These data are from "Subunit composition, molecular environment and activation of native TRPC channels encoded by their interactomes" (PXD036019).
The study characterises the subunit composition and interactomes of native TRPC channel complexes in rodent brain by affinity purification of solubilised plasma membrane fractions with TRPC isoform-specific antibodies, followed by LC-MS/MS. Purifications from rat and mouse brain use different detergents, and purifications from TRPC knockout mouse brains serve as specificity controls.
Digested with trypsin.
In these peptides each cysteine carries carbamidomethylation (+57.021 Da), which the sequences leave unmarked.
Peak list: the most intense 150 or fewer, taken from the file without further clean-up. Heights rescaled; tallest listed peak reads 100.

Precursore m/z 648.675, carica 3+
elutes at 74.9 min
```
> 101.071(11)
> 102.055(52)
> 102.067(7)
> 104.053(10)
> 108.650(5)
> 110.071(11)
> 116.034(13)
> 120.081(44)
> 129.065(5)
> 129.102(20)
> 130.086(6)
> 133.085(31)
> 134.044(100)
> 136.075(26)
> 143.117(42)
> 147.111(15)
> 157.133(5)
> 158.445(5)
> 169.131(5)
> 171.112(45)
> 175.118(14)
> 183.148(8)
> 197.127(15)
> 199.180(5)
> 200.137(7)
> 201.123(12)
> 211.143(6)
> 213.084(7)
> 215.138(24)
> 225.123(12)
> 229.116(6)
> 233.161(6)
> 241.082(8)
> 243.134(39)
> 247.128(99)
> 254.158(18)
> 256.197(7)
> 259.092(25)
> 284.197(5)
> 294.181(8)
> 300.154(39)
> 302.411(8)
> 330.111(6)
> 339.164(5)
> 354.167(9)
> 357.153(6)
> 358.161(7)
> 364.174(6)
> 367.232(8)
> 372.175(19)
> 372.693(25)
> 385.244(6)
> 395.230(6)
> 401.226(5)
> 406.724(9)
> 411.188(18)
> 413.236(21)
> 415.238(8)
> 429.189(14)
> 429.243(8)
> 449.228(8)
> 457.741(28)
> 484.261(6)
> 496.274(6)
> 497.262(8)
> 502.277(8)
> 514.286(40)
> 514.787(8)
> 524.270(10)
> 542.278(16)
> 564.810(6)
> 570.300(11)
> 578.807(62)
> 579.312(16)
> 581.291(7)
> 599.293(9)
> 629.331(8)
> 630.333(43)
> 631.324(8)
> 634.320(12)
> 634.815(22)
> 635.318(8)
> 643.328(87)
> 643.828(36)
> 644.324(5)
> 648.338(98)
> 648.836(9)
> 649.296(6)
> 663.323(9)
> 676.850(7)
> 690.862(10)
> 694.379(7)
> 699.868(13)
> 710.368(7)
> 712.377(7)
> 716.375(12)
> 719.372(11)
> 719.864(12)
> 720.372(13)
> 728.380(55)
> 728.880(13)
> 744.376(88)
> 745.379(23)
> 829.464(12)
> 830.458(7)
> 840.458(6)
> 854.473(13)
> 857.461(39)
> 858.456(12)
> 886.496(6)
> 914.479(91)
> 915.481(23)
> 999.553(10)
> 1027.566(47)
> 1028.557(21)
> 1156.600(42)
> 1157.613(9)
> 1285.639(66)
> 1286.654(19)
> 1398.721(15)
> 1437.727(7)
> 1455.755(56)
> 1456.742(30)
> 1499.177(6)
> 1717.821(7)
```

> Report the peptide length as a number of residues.
The peptide is 17 residues long.

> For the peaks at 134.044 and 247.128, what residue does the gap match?
The distance between the peaks is 113.084, which fits the residue mass of leucine or isoleucine (L/I), 113.084.

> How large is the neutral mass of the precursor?
In daltons, 1943.003, from (m/z − 1.00728) × 3.

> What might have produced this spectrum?
RPFTQNLGLEELGIELD 99%

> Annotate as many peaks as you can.
134.044 y1
247.128 y2
914.479 b8
744.376 b6
643.328 b11^2
1285.639 b11
578.807 b10^2
1455.755 b13
728.380 b13^2
102.055 E immonium
1027.566 b9
171.112 int LG
120.081 F immonium
630.333 b5
1156.600 b10
143.117 int LG-CO
514.286 b9^2
243.134 int LE
857.461 b7
300.154 int GLE
643.828 b11^2 M+1
1456.742 b13 M+1
457.741 b8^2
372.693 b6^2
259.092 int EE
215.138 int LE-CO
915.481 b8 M+1
745.379 b6 M+1
634.815 b11-NH3^2
413.236 int LGLE
1028.557 b9 M+1
1286.654 b11 M+1
372.175 int LEE
254.158 b2
579.312 b10^2 M+1
1398.721 b12
116.034 y1-H2O
699.868 b12^2
728.880 b13^2 M+1
720.372 b13-NH3^2 M+1
719.864 b13-NH3^2
225.123 int LE-H2O
634.320 b11-H2O^2
829.464 a7
716.375 a6
858.456 b7 M+1
719.372 b13-H2O^2
101.071 Q immonium
570.300 b10-NH3^2
690.862 b12-H2O^2
1157.613 b10 M+1
354.167 int LEE-H2O
449.228 b8-NH3^2
514.787 b9^2 M+1
502.277 b4
241.082 int EE-H2O
635.318 b11-NH3^2 M+1
830.458 a7 M+1
358.161 y3-H2O
1437.727 b13-H2O
229.116 y2-H2O
886.496 a8
364.174 b6-NH3^2
484.261 b4-H2O
401.226 b3
284.197 int LGL
644.324 b11^2 M+2

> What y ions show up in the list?
y1 and y2.